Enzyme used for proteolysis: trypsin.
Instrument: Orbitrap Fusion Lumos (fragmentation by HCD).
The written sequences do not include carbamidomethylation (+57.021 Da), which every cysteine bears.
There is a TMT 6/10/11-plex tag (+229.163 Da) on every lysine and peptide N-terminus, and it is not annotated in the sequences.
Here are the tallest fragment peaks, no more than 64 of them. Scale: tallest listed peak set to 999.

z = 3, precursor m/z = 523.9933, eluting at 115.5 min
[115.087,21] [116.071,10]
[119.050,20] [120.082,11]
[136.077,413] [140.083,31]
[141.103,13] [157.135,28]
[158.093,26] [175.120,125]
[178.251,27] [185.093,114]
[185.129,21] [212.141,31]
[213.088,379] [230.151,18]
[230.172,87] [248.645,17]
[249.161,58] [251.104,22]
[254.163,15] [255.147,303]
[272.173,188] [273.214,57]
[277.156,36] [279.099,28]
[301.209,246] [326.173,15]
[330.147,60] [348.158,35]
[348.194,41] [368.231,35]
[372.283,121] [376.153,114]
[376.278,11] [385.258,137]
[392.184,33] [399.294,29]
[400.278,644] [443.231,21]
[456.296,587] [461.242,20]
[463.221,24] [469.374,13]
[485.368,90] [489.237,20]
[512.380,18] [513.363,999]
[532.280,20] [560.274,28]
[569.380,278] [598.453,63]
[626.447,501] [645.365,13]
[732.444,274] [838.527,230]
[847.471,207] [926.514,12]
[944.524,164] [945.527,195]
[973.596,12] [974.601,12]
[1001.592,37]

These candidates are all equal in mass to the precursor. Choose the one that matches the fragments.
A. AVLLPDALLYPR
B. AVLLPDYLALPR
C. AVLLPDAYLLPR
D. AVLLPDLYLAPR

Choice B, AVLLPDYLALPR. Counting the matched b and y ions gives 10 for A, 14 for B, 11 for C and 11 for D.

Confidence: 0.99
Fragment annotation: 136.077 -> immonium Y; 157.135 -> int(LA-CO); 158.093 -> y1-NH3+; 175.120 -> y1+; 185.093 -> int(PD-CO); 185.129 -> int(LA); 213.088 -> int(PD); 230.172 -> whole tag; 249.161 -> int(YL-CO); 251.104 -> int(DY-CO); 254.163 -> y2-H2O+; 255.147 -> y2-NH3+; 272.173 -> y2+; 273.214 -> a1+; 277.156 -> int(YL); 279.099 -> int(DY); 301.209 -> b1+; 326.173 -> int(LPD); 348.194 -> int(YLA); 368.231 -> y3-NH3+; 372.283 -> a2+; 376.153 -> int(PDY); 385.258 -> y3+; 392.184 -> int(DYL); 400.278 -> b2+; 456.296 -> y4+; 463.221 -> int(DYLA); 485.368 -> a3+; 489.237 -> int(LPDY); 513.363 -> b3+; 560.274 -> int(PDYLA); 569.380 -> y5+; 598.453 -> a4+; 626.447 -> b4+; 732.444 -> y6+; 838.527 -> b6+; 847.471 -> y7+; 926.514 -> y8-H2O+; 944.524 -> y8+; 945.527 -> y8+ isotope; 973.596 -> a7+; 974.601 -> a7+ isotope; 1001.592 -> b7+